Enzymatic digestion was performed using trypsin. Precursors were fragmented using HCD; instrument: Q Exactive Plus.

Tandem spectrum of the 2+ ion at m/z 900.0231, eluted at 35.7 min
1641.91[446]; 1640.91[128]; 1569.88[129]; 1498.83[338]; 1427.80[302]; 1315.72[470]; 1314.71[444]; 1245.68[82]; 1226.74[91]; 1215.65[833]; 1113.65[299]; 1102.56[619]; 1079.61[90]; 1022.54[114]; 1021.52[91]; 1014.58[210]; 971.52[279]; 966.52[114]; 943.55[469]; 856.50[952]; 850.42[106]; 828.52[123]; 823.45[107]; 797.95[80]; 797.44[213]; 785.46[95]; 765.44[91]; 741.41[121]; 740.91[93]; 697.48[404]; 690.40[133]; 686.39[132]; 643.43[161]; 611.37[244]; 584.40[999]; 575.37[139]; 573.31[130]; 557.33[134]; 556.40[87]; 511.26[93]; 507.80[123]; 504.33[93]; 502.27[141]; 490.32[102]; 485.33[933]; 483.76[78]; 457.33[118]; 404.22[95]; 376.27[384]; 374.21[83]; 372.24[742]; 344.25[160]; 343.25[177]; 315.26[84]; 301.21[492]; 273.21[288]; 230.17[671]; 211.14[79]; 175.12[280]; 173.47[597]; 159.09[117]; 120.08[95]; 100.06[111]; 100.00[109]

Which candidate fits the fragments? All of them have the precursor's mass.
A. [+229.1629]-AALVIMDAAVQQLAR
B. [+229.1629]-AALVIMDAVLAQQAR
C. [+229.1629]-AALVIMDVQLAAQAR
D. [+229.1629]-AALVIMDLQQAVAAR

Choice B ([+229.1629]-AALVIMDAVLAQQAR). Matched b and y ions per candidate: 17 for A, 23 for B, 16 for C and 15 for D.

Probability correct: 99%
Labelled peaks: y1 = 175.12, tag ion = 230.17, a1 = 273.21, b1 = 301.21, a2 = 344.25, b2 = 372.24, y3 = 374.21, a3 = 457.33, b3 = 485.33, y4 = 502.27, a4 = 556.40, y5 = 573.31, b4 = 584.40, y6 = 686.39, b5 = 697.48, y14-18^2 = 740.91, y14-17^2 = 741.41, y7 = 785.46, b6 = 828.52, y8 = 856.50, b7 = 943.55, y9 = 971.52, b8 = 1014.58, y10 = 1102.56, b9 = 1113.65, y11 = 1215.65, b10 = 1226.74, y12 = 1314.71, y12 M+1 = 1315.72, y13 = 1427.80, y14 = 1498.83